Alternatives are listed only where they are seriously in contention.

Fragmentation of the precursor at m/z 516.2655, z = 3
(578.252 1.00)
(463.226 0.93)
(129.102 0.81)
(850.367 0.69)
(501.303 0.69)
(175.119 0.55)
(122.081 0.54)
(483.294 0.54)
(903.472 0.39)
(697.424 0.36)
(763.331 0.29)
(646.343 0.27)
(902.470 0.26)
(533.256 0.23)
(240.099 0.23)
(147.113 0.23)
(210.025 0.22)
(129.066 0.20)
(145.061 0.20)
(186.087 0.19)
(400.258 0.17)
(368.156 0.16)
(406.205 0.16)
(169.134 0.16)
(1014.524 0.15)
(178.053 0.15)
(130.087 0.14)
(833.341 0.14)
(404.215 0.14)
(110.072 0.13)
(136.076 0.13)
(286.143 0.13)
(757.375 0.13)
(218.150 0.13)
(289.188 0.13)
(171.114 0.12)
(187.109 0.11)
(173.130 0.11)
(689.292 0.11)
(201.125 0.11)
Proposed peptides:
* KATVTPVSGQDGGSSR | 99%
Calculated monoisotopic mass: 1545.7747 Da
Explained intensity: 55%
Bond coverage: 8 of 15
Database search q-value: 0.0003
Protein: Pre-rRNA-processing protein PNO1 (PNO1, Q99216)
Species: Saccharomyces cerevisiae
Measured neutral mass: 1545.775 Da
Peak assignments: 175.12: y1 | 406.21: y4 | 463.23: y5 | 578.25: y6 | 763.33: y8 | 850.37: y9 | 400.26: b4 | 501.30: b5 | 697.42: b7 | 689.29: y7-NH3 | 833.34: y9-NH3 | 483.29: b5-H2O | 145.06: internal SG | 173.13: internal TV-CO | 186.09: internal GQ | 187.11: internal VS | 201.13: internal TV

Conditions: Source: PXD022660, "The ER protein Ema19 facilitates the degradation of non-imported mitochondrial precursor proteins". Species listed for the study: Chlamydomonas reinhardtii and Saccharomyces cerevisiae. The sample: material: cell lysate; medium: full medium with 2% glucose; extract: GFP-Trap co-immunoprecipitation, on-bead tryptic digest. The sample was digested using trypsin. Analysis was carried out on Q Exactive HF. Multiply charged fragments may be listed at their singly charged m/z, since the data were charge-deconvoluted.